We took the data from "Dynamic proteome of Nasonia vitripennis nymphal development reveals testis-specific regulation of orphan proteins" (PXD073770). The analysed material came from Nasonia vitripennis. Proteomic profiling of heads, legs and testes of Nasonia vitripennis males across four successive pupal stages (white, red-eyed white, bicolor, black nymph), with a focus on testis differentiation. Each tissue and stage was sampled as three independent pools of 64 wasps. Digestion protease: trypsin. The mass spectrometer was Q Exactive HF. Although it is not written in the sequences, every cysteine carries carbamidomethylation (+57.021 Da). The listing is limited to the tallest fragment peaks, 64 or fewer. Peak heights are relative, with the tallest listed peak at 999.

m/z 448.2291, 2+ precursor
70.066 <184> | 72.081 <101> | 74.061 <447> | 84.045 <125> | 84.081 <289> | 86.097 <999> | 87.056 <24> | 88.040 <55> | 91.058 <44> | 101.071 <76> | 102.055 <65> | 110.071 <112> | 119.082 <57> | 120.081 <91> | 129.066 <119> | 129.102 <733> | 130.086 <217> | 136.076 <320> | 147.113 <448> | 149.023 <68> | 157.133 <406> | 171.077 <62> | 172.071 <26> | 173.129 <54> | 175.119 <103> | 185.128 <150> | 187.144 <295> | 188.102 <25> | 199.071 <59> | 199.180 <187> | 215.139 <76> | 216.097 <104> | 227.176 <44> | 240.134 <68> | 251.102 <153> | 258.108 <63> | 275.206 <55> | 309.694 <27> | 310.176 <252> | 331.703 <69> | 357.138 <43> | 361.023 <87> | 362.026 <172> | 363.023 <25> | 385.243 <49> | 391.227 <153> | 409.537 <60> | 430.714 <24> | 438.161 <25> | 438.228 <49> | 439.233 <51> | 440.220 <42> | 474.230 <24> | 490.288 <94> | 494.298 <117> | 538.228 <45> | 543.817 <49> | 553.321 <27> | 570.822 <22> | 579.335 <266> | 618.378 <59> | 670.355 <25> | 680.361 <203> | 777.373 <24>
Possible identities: {"TNGEAIYK": "95%"}
Mods: none
Chemical formula: C39H62N10O14
Cleavages seen: 4 of 7
Species: Nasonia vitripennis
Precursor neutral mass: 894.444 Da
Ions assigned:
70.066 <184> n/a | 72.081 <101> n/a | 74.061 <447> a1 | 84.045 <125> Imm-E-H2O | 84.081 <289> Imm-K-NH3 | 86.097 <999> Imm-L/I | 87.056 <24> Imm-N | 88.040 <55> n/a | 91.058 <44> n/a | 101.071 <76> n/a | 102.055 <65> Imm-E | 110.071 <112> n/a | 119.082 <57> n/a | 120.081 <91> n/a | 129.066 <119> n/a | 129.102 <733> y1-H2O | 130.086 <217> y1-NH3 | 136.076 <320> Imm-Y | 147.113 <448> y1 | 149.023 <68> n/a | 157.133 <406> n/a | 171.077 <62> n/a | 172.071 <26> n/a | 173.129 <54> n/a | 175.119 <103> n/a | 185.128 <150> n/a | 187.144 <295> n/a | 188.102 <25> a2 | 199.071 <59> b2-NH3 | 199.180 <187> n/a | 215.139 <76> n/a | 216.097 <104> b2 | 227.176 <44> n/a | 240.134 <68> n/a | 251.102 <153> n/a | 258.108 <63> internal-GEA | 275.206 <55> n/a | 309.694 <27> n/a | 310.176 <252> y2 | 331.703 <69> n/a | 357.138 <43> n/a | 361.023 <87> n/a | 362.026 <172> n/a | 363.023 <25> n/a | 385.243 <49> n/a | 391.227 <153> n/a | 409.537 <60> n/a | 430.714 <24> n/a | 438.161 <25> n/a | 438.228 <49> n/a | 439.233 <51> n/a | 440.220 <42> n/a | 474.230 <24> n/a | 490.288 <94> n/a | 494.298 <117> y4 | 538.228 <45> n/a | 543.817 <49> n/a | 553.321 <27> n/a | 570.822 <22> n/a | 579.335 <266> n/a | 618.378 <59> n/a | 670.355 <25> n/a | 680.361 <203> y6 | 777.373 <24> y7-NH3